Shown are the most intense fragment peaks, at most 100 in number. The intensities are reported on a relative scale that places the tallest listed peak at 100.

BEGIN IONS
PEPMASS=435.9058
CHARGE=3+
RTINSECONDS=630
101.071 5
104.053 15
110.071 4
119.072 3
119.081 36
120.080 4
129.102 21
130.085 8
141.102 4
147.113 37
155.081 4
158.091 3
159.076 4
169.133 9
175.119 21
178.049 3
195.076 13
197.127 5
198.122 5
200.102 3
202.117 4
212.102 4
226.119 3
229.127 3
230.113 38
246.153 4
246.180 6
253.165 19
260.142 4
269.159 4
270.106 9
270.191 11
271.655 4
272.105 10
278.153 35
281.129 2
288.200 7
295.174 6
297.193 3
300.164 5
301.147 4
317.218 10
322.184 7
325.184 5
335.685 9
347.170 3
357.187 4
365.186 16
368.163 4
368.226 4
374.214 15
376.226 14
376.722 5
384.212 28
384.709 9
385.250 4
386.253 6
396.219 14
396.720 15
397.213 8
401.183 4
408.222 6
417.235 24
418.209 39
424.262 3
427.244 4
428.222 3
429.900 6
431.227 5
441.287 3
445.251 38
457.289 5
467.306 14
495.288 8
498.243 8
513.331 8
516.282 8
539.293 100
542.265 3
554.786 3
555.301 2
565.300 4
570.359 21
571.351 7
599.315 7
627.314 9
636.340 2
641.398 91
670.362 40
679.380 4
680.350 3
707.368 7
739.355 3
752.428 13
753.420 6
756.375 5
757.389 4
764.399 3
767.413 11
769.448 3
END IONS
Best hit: LRPGDPAT[-18.0106]AAQAR
Confidence: strong, 90%
Could also be: none in contention
Mods: dehydration on T8
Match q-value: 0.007
Species: Akkermansia muciniphila
Precursor neutral mass: 1304.696 Da
Residues whose order the peaks leave open: L1-R2, P3-G4
Identified fragments:
101.071: imm Q
158.091: y1-NH3
175.119: y1
226.119: internal AT[-18.0106]A
229.127: y2-NH3
246.153: y2
253.165: b2-NH3
270.106: internal PGD
270.191: b2
300.164: y6^2
335.685: y7^2
357.187: y3-NH3
374.214: y3
384.212: y8^2
424.262: b4
428.222: y4-NH3
429.900: prec-H2O^3
431.227: b9^2
445.251: y4
516.282: y5
539.293: b5
599.315: y6
636.340: b6
670.362: y7
767.413: y8

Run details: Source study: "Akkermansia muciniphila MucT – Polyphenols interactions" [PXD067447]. The sample material stems from Akkermansia muciniphila ATCC BAA-835. Sample details: strain: MucT (ATCC BAA-835); material: cells; medium: basal medium; treatment: vehicle control; time: 21 h. The proteins underwent trypsin digestion. The fragmentation method was HCD, and the measurements were made on Orbitrap Exploris 480.